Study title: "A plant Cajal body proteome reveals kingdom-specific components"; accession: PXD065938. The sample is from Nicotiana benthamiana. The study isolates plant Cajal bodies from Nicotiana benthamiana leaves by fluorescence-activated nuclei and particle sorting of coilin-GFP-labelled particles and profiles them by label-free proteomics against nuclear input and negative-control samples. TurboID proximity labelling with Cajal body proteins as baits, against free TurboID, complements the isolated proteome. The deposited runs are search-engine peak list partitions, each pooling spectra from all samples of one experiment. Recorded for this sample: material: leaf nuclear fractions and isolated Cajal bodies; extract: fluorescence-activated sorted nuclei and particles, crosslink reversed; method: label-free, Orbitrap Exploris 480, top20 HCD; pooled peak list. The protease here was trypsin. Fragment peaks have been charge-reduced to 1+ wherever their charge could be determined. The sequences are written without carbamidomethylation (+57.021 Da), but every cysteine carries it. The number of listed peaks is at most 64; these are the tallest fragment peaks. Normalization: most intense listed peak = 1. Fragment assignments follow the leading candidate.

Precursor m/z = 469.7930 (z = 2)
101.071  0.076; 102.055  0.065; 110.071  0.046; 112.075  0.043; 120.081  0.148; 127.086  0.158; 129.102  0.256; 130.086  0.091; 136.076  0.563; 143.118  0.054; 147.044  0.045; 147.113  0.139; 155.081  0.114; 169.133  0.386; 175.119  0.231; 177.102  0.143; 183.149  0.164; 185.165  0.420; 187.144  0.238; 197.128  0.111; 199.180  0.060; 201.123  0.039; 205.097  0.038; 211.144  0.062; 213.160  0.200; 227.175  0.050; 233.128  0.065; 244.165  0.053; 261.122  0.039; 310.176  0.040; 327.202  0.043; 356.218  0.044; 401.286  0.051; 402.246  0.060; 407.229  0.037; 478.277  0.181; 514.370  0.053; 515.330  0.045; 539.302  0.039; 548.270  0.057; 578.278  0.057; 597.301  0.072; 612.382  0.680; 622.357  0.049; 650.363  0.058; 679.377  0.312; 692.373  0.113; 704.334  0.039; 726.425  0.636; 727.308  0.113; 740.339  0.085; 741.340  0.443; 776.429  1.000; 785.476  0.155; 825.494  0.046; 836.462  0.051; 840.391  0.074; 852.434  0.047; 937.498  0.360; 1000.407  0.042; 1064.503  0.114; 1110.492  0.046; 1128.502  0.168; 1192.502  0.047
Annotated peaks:
* 175.119 = y1
* 402.246 = y3
* 515.330 = y4
* 612.382 = y5
* 726.425 = y6
* 825.494 = y7
* 213.160 = b2
* 327.202 = b3
* 310.176 = b3-NH3
* 407.229 = b4-NH3
* 185.165 = a2
* 101.071 = immonium Q
Possible peptides: {"LVNPLVQR": "99%"}
Molecular formula: C42H75N13O11
Monoisotopic mass: 937.5709 Da
Error: +0.6 ppm
Intensity explained: 26%
Backbone bonds with an ion: 6 of 7
Neutral mass: 937.571 Da
Stretches of unproven order: V6-Q7